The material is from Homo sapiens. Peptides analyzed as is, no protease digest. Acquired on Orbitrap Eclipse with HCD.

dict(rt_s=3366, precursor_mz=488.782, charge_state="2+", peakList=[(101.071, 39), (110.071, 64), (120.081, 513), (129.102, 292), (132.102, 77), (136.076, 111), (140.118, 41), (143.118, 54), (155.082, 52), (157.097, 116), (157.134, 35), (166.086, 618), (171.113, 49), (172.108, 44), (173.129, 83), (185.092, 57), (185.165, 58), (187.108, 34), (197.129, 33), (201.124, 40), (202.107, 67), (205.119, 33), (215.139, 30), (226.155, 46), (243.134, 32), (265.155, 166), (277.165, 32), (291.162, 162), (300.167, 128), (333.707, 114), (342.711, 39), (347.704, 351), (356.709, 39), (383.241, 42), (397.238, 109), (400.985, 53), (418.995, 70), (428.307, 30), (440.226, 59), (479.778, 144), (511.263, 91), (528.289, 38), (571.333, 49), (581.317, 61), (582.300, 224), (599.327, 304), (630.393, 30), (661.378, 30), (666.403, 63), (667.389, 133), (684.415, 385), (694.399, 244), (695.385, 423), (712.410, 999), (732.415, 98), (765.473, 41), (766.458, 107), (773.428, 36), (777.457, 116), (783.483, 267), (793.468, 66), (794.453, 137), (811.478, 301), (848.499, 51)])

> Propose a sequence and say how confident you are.
QATRAALVF
Estimated probability: 99%

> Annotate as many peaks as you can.
101.071 = a1; 120.081 = immonium F; 166.086 = y1; 172.108 = a2; 265.155 = y2; 291.162 = b6-18^2; 300.167 = b6^2; 347.704 = b7-18^2; 356.709 = b7^2; 397.238 = b8-18^2; 440.226 = b4-17; 479.778 = p-18^2; 511.263 = b5-17; 528.289 = b5; 571.333 = a6; 581.317 = b6-18; 582.300 = b6-17; 599.327 = b6; 684.415 = a7; 694.399 = b7-18; 695.385 = b7-17; 712.410 = b7; 777.457 = y7; 783.483 = a8; 793.468 = b8-18; 794.453 = b8-17; 811.478 = b8; 848.499 = y8

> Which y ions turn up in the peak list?
y1, y2, y7 and y8.

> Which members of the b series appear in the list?
b5, b6, b7 and b8.

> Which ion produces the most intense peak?
You are looking at b7 at m/z 712.410, which corresponds to the first 7 residues (QATRAAL), charge 1+.